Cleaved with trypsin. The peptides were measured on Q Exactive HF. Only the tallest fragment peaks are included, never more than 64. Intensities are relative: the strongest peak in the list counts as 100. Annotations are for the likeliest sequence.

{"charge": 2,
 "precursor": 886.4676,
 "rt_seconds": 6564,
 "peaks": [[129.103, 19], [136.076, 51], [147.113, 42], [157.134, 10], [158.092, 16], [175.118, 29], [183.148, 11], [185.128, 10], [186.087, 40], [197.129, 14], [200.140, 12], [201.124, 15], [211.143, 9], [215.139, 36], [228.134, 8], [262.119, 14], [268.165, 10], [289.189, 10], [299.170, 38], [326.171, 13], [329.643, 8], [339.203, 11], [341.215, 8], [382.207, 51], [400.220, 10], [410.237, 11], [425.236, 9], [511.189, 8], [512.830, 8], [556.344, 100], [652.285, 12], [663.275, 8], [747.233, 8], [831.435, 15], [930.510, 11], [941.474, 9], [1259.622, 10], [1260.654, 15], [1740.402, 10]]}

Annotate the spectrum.
| m/z | ion |
|---|---|
| 147.113 | y1 +K |
| 289.189 | y3 +AA |
| 556.344 | y6 +PGL |
| 831.435 | y9 +SGM |
| 930.510 | y10 +V |
| 1259.622 | y13 +AEE |
| 186.087 | b2 +NA |
| 299.170 | b3 +I |
| 400.220 | b4 +T |
| 941.474 | b9 |
| 129.103 | y1-H2O |
| 200.140 | y2-H2O |
| 201.124 | y2-NH3 |
| 382.207 | b4-H2O |
| 158.092 | a2 |
| 157.134 | AI-CO internal |
| 185.128 | AI internal |
| 197.129 | IT-H2O internal |
| 215.139 | IT internal |
| 268.165 | PGL internal |
| 339.203 | PGLA internal |
| 410.237 | PGLAA internal |

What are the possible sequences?
1. NAITIAEEVSGMPGLAAK (99%)

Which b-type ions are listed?
b2, b3, b4 and b9.